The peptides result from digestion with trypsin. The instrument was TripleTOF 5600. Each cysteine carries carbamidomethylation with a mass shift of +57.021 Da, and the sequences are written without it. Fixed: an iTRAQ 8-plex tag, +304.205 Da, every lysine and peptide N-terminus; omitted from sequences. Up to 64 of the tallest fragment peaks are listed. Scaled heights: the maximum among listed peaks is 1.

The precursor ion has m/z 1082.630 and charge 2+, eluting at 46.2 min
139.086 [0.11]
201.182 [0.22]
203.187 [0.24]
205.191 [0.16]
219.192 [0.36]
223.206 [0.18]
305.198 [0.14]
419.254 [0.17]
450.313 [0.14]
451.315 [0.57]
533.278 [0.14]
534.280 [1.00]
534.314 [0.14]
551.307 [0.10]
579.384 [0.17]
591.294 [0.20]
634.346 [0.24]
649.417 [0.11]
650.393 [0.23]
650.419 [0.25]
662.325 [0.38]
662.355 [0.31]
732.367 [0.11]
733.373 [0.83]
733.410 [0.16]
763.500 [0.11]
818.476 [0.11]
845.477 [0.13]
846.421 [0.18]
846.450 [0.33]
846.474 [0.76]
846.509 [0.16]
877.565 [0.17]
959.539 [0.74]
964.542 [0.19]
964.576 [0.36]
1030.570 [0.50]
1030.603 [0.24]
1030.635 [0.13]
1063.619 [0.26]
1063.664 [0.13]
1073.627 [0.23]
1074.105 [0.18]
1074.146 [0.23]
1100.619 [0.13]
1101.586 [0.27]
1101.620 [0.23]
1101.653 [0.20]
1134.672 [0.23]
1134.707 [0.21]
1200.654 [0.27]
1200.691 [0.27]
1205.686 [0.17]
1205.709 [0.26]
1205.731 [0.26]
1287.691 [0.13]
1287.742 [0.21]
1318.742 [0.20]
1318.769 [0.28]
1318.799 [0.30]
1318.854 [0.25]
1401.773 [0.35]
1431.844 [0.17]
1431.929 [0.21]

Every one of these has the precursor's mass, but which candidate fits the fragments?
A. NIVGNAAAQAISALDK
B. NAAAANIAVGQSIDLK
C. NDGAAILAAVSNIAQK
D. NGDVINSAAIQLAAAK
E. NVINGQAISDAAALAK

Result: C, NDGAAILAAVSNIAQK. b and y ion matches: 2 for A, 3 for B, 19 for C, 3 for D and 2 for E.

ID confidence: 99%
Fragment ions: 451.315 (y1) | 579.384 (y2) | 650.419 (y3) | 763.500 (y4) | 964.576 (y6) | 1134.672 (y8) | 1205.709 (y9) | 1318.799 (y10) | 419.254 (b1) | 534.280 (b2) | 591.294 (b3) | 733.373 (b5) | 846.474 (b6) | 959.539 (b7) | 1030.570 (b8) | 1101.620 (b9) | 1200.691 (b10) | 1287.742 (b11) | 1401.773 (b12) | 1073.627 (precursor-H2O++) | 1074.105 (precursor-NH3++)